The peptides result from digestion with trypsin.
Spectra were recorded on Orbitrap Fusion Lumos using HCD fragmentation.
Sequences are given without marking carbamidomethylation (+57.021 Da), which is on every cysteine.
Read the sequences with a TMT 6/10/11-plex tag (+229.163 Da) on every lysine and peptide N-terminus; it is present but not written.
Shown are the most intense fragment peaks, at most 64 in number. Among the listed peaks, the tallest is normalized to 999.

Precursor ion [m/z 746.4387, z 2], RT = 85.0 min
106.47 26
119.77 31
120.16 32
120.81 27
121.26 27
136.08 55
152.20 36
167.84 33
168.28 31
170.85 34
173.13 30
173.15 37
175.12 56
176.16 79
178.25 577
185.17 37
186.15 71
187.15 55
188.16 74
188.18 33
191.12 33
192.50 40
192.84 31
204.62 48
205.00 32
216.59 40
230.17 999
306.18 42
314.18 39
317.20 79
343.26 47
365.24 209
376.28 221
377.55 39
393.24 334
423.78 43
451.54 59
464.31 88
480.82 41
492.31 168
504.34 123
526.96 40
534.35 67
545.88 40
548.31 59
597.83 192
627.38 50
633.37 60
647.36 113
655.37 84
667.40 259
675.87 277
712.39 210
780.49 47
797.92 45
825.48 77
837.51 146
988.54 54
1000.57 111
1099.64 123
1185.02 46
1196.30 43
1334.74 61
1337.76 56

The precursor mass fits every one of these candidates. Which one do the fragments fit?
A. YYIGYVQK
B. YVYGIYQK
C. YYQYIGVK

Candidate B.

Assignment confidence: 99%
Peak identities:
| m/z | ion |
|---|---|
| 230.17 | whole tag |
| 393.24 | b1 |
| 667.40 | y3 |
| 376.28 | y1 |
| 712.39 | b4 |
| 365.24 | a1 |
| 492.31 | b2 |
| 837.51 | y5 |
| 1099.64 | y7 |
| 504.34 | y2 |
| 1000.57 | y6 |
| 464.31 | a2 |
| 655.37 | b3 |
| 825.48 | b5 |
| 136.08 | immonium Y |
| 988.54 | b6 |
| 627.38 | a3 |
| 780.49 | y4 |